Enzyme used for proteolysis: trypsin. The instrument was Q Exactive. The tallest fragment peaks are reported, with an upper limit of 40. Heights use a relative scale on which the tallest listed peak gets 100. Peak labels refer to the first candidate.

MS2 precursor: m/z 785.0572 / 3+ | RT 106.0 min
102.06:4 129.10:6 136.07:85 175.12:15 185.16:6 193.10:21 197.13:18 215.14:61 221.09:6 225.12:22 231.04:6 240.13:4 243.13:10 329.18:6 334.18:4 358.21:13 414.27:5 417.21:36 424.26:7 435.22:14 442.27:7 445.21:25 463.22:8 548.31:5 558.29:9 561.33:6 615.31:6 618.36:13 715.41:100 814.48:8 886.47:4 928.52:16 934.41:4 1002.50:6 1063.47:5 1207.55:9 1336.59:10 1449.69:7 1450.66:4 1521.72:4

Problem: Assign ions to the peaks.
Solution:
- 175.12: y1
- 561.33: y5
- 618.36: y6
- 715.41: y7
- 358.21: y7++
- 814.48: y8
- 928.52: y9
- 1336.59: y10
- 1449.69: y11
- 243.13: b2
- 463.22: b4
- 225.12: b2-H2O
- 445.21: b4-H2O
- 558.29: b5-H2O
- 615.31: b6-H2O
- 886.47: b9-H2O
- 102.06: a1
- 215.14: a2
- 435.22: a4
- 193.10: int GY-CO
- 197.13: int VP
- 221.09: int GY
- 329.18: int GSLA
- 334.18: int LGY
- 136.07: imm. Y

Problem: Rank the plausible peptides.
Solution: ELGYLGSLAIC[+305.0682]NVPGSSLVR (confidence 0.90)

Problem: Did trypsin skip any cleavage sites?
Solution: Missed sites: 0.

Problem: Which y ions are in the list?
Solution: y1, y5, y6, y7, y8, y9, y10 and y11.

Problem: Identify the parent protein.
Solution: Glutamine--fructose-6-phosphate aminotransferase [isomerizing] (glmS, Q8XEG2, Escherichia coli), residues 365 to 384.